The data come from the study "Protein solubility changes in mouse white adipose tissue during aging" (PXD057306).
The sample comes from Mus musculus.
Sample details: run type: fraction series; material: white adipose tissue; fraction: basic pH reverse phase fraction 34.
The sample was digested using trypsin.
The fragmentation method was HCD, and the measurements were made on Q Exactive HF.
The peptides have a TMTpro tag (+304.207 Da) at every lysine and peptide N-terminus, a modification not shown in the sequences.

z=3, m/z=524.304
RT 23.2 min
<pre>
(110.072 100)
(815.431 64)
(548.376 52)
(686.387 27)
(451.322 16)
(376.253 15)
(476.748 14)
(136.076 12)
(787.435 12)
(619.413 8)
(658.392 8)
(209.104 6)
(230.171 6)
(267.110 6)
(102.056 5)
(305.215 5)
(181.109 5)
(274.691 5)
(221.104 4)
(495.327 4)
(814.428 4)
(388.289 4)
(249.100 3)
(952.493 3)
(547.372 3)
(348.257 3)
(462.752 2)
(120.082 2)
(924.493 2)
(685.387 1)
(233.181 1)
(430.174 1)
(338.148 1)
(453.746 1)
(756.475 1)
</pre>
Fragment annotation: 102.056 [Imm-E], 110.072 [Imm-H], 120.082 [Imm-F], 136.076 [Imm-Y], 181.109 [internal-HA-CO], 209.104 [internal-HA], 249.100 [internal-EH-H2O], 267.110 [internal-EH], 274.691 [y2 2+], 305.215 [whole tag], 338.148 [internal-EHA], 348.257 [a1], 376.253 [b1], 430.174 [internal-YEH], 451.322 [y1], 476.748 [b5 2+], 495.327 [a2], 548.376 [y2], 619.413 [y3], 658.392 [a3], 686.387 [b3], 756.475 [y4], 787.435 [a4], 815.431 [b4], 924.493 [a5], 952.493 [b5]
Best match: AFYEHAPK (99%)
Share of listed intensity explained: 94%
Protein match: Complement C3 (C3, P01027)
Protein positions: 209-216
Protein's organism: Mus musculus